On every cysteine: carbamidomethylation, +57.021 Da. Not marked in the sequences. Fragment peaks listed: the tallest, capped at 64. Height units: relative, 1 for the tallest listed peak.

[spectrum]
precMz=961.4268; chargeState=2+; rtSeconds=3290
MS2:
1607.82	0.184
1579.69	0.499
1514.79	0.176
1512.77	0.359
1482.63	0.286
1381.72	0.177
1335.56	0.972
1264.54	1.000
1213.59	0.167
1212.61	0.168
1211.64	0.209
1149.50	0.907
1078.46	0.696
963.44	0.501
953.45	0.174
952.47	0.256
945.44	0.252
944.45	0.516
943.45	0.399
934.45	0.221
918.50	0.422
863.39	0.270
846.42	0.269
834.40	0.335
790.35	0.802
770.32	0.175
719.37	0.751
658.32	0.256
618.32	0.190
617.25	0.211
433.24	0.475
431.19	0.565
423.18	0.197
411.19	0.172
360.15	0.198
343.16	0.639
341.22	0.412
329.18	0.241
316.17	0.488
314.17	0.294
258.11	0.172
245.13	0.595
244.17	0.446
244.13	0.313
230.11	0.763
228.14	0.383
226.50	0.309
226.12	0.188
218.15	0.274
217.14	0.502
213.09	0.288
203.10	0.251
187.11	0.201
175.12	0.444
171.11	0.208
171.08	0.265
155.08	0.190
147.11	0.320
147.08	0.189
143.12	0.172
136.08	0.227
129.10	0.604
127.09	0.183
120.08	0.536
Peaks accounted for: 120.08 is F immonium, 129.10 is y1-H2O+, 147.11 is y1+, 213.09 is int. DP, 217.14 is int. PF-CO, 218.15 is y2+, 228.14 is b2+, 245.13 is int. PF, 258.11 is int. ADA, 316.17 is int. PFA, 329.18 is y3-NH3+, 343.16 is b3+, 423.18 is b4-NH3+, 431.19 is int. DPFA, 433.24 is y4+, 617.25 is int. PFADAD, 618.32 is y6+, 658.32 is b6+, 719.37 is y7+, 790.35 is y15++, 834.40 is y8+, 945.44 is y9-H2O+, 963.44 is y9+, 1078.46 is y10+, 1149.50 is y11+, 1264.54 is y12+, 1335.56 is y13+, 1482.63 is y14+, 1579.69 is y15+
Peptide: INDPFADADEDTGQSQAK
Certainty: near certain
Error: +2.8 ppm | Intensity explained: 59% | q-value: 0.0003 | Residues the ladder does not order: I1-N2, G13-Q14, S15-Q16

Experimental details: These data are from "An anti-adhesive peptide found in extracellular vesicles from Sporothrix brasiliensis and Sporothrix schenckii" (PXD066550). Species: Sporothrix sp. Protein cleavage by trypsin. For these measurements the instrument was Orbitrap Exploris 480 and fragmentation was done by HCD.